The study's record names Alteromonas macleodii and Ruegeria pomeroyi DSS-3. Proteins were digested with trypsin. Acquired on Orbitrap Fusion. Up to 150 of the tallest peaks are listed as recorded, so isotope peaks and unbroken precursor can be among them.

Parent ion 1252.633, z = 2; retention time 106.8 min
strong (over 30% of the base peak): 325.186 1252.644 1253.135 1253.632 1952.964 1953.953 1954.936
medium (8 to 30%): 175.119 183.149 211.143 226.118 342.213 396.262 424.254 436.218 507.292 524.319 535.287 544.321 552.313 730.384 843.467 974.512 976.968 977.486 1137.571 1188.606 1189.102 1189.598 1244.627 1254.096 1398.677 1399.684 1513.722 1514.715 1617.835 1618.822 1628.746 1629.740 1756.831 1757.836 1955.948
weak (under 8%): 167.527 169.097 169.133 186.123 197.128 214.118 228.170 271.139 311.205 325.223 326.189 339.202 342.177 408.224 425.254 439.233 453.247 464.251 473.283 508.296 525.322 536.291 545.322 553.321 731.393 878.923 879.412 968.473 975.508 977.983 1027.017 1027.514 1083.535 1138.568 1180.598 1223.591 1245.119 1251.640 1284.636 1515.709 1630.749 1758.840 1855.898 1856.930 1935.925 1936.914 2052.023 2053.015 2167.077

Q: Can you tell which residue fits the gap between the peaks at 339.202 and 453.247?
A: The peaks are 114.045 apart, matching asparagine (N) with residue mass 114.043.

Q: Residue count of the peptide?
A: 23 residues long.

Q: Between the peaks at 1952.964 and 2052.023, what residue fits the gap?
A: It works out to 99.059, which fits valine (V) (residue mass 99.068).

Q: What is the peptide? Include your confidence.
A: GAPLNVPVKDDNFYMLGEAGQIR
Match probability: 99%

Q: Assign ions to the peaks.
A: 175.119 y1 | 473.283 y4 | 544.321 y5 | 730.384 y7 | 843.467 y8 | 974.512 y9 | 1137.571 y10 | 1284.636 y11 | 1398.677 y12 | 1513.722 y13 | 1628.746 y14 | 1756.831 y15 | 878.923 y15^2+ | 1855.898 y16 | 1952.964 y17 | 976.968 y17^2+ | 2052.023 y18 | 1083.535 y19^2+ | 1188.606 y21^2+ | 226.118 b3 | 339.202 b4 | 453.247 b5 | 552.313 b6 | 1935.925 y17-17 | 968.473 y17-17^2+ | 436.218 b5-17 | 535.287 b6-17 | 311.205 a4 | 425.254 a5 | 524.319 a6 | 169.097 internal-AP | 169.133 internal-VP-28 | 183.149 internal-PL-28 | 186.123 internal-NV-28 | 197.128 internal-VP | 211.143 internal-PL | 214.118 internal-NV | 228.170 internal-VK | 325.186 internal-PLN | 325.223 internal-PVK | 424.254 internal-PLNV | 326.189 internal-PLN isotope | 525.322 a6 isotope | 536.291 b6-17 isotope | 545.322 y5 isotope | 553.321 b6 isotope | 731.393 y7 isotope | 975.508 y9 isotope | 1138.568 y10 isotope | 1189.102 y21^2+ isotope | 1189.598 y21^2+ 2nd isotope | 1399.684 y12 isotope | 1514.715 y13 isotope | 1515.709 y13 2nd isotope | 1629.740 y14 isotope | 1630.749 y14 2nd isotope | 1757.836 y15 isotope | 1758.840 y15 2nd isotope | 1936.914 y17-17 isotope | 1953.953 y17 isotope | 2053.015 y18 isotope

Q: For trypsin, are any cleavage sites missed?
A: 1 missed, following K9.

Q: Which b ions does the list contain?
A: b3, b4, b5 and b6.

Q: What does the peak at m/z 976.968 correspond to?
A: The identity of the m/z 976.968 peak is y17^2+: the last 17 residues (PVKDDNFYMLGEAGQIR), charge 2+.